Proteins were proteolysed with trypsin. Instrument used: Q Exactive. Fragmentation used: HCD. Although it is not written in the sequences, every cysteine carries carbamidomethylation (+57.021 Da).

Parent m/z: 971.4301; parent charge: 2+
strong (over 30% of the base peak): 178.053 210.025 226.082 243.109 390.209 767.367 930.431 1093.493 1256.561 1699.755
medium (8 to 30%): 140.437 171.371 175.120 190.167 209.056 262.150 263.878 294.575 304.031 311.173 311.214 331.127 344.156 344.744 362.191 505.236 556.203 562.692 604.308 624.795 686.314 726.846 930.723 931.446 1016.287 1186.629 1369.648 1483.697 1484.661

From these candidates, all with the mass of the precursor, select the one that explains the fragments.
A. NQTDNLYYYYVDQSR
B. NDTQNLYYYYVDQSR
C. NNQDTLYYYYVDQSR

NQTDNLYYYYVDQSR, option A. The b and y ions that match come to 15 for A, 13 for B and 11 for C.

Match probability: 90%
Fragment annotation: y1+ at 175.120, b2-NH3+ at 226.082, b2+ at 243.109, y2+ at 262.150, TDN internal at 331.127, b3+ at 344.156, y3+ at 390.209, y4+ at 505.236, b5-NH3+ at 556.203, y5+ at 604.308, b6+ at 686.314, y6+ at 767.367, y7+ at 930.431, y8+ at 1093.493, y9+ at 1256.561, y10+ at 1369.648, y11+ at 1483.697, y13+ at 1699.755